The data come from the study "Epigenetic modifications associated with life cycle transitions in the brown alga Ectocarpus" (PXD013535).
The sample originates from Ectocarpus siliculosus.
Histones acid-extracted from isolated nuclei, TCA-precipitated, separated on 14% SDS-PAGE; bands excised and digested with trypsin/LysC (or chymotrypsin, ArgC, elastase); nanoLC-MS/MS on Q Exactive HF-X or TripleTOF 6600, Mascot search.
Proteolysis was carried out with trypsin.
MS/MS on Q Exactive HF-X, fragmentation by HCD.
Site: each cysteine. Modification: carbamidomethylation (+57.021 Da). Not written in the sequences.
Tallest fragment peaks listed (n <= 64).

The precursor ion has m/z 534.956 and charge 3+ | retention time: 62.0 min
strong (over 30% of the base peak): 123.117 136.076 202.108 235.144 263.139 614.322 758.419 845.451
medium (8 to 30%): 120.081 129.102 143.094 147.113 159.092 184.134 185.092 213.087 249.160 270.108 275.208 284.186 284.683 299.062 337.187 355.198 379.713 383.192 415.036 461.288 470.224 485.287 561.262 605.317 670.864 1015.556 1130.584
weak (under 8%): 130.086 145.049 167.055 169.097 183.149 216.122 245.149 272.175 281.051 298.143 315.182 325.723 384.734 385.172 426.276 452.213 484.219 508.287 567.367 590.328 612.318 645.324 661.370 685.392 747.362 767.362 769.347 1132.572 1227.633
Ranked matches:
1. VYIPDGLSPAEWKK (confidence 99%)
Elemental formula: C76H115N17O21; Calculated monoisotopic mass: 1601.8453 Da; Bonds covered: 11 of 13; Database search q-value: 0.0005; Source protein: MRPL25 domain-containing protein (Esi_0058_0050, D7G4S4); Stretches of unproven order: V1-Y2, L7-S8
Assignments: 147.113 -> y(1)+ | 275.208 -> y(2)+ | 461.288 -> y(3)+ | 590.328 -> y(4)+ | 661.370 -> y(5)+ | 379.713 -> y(6)++ | 1015.556 -> y(9)+ | 508.287 -> y(9)++ | 1130.584 -> y(10)+ | 1227.633 -> y(11)+ | 614.322 -> y(11)++ | 670.864 -> y(12)++ | 263.139 -> b(2)+ | 645.324 -> b(6)+ | 129.102 -> y(1)-H2O+ | 130.086 -> y(1)-NH3+ | 605.317 -> y(11)-H2O++ | 235.144 -> a(2)+ | 169.097 -> internal PA | 185.092 -> internal SP | 213.087 -> internal PD | 270.108 -> internal PDG | 315.182 -> internal WK | 355.198 -> internal GLSP | 383.192 -> internal IPDG | 385.172 -> internal SPAE | 470.224 -> internal PDGLS | 484.219 -> internal PAEW | 612.318 -> internal PAEWK | 136.076 -> imm. Y | 159.092 -> imm. W